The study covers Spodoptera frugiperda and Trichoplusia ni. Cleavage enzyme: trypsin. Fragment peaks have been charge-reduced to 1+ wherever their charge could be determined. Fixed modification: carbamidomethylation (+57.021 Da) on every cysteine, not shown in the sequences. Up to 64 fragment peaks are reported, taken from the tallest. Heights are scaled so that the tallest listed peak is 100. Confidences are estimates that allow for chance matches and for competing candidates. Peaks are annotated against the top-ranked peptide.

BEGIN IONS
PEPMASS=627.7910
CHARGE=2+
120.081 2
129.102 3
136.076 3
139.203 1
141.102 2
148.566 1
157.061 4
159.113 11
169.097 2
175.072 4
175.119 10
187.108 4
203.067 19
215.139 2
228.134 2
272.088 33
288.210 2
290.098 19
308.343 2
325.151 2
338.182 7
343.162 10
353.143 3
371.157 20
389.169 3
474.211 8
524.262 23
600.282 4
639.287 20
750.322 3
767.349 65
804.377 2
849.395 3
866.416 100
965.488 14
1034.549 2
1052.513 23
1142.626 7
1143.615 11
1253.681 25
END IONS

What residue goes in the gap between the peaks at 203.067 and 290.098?
Difference 87.031, in line with serine (S) (residue mass 87.032).

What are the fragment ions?
136.076	imm Y
159.113	internal SV-28
169.097	internal SV-18
175.072	a2
175.119	y1
187.108	internal SV
203.067	b2
228.134	internal VQ
272.088	b3-18
290.098	b3
338.182	y2
343.162	internal VQD
371.157	b4-18
389.169	b4
524.262	y3
639.287	y4
750.322	y5-17
767.349	y5
849.395	y6-17
866.416	y6
965.488	y7
1052.513	y8

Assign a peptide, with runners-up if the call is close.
{"SDSVVQDWYR": 0.99}

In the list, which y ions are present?
y1, y2, y3, y4, y5, y6, y7 and y8.